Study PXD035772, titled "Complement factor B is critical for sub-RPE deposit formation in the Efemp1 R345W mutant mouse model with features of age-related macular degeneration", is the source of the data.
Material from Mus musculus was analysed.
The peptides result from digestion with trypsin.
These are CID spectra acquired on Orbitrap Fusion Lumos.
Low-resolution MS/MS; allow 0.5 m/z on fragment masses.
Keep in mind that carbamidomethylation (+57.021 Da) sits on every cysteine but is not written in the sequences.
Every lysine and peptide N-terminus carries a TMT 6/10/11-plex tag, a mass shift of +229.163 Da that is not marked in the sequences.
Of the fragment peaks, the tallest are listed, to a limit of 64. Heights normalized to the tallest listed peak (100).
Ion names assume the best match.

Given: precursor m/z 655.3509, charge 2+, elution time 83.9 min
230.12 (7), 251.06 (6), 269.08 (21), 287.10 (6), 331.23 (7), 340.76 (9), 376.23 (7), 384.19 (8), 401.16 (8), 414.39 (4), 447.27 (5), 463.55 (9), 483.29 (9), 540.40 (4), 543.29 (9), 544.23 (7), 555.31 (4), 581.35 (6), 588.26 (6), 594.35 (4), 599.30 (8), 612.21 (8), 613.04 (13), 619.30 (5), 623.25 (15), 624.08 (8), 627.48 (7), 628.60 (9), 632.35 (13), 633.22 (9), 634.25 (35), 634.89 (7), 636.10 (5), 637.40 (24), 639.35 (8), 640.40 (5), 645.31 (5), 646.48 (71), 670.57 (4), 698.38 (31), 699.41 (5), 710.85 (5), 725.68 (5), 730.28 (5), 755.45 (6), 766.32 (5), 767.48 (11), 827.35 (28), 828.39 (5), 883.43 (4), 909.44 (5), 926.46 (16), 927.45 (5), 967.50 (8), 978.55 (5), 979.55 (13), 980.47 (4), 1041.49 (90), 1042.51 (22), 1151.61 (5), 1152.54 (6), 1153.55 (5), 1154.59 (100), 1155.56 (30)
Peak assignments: {"251.06": "y2-H2O+", "269.08": "y2+", "287.10": "b1+", "384.19": "y3+ or b2-NH3+", "401.16": "b2+", "483.29": "y4+", "581.35": "b4-H2O+", "599.30": "b4+", "612.21": "y5+", "646.48": "prec-H2O++", "698.38": "b5+", "699.41": "b5+ isotope", "827.35": "b6+", "828.39": "b6+ isotope", "926.46": "b7+", "927.45": "b7+ isotope", "1041.49": "b8+", "1042.51": "b8+ isotope", "1154.59": "b9+", "1155.56": "b9+ isotope"}
Peptide: GNPTVEVDLH 0.99
Molecular formula: C54[13C]4H93N14[15N]O19
Calculated mass: 1308.6877 Da
Error: -0.3 ppm
Matched intensity: 58%
Bonds covered: 8 of 9
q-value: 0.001
Protein's organism: Mus musculus
Measured neutral mass: 1308.687 Da
Peptide ends: one end was not made by the enzyme
Order not fixed by the main ion series: P3-T4